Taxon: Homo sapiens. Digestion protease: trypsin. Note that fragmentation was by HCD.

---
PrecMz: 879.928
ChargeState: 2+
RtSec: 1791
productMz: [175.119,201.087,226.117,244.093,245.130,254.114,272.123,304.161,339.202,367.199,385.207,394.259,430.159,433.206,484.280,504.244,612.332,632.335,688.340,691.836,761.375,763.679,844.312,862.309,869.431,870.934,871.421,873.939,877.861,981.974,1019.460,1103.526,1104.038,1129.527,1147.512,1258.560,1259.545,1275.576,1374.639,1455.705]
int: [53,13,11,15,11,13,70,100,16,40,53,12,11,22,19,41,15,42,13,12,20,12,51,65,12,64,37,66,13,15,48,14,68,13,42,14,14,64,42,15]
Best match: EAALVQQEEEKAEQ[Deamidated]R
Conf.: 0.99
Modified residues: deamidation on Q14
Monoisotopic mass: 1757.8432 Da
Organism: Homo sapiens
Neutral mass: 1757.841 Da
Fragment matches: 304.161 [y2], 272.123 [b3], 1275.576 [y10], 385.207 [b4], 175.119 [y1], 1019.460 [y8], 1147.512 [y9], 632.335 [y5], 1374.639 [y11], 504.244 [y4], 367.199 [b4-H2O], 871.421 [prec-NH3++], 433.206 [y3], 761.375 [y6], 484.280 [b5], 1455.705 [b13], 612.332 [b6], 1258.560 [y10-NH3], 254.114 [b3-H2O], 201.087 [b2], 869.431 [b8]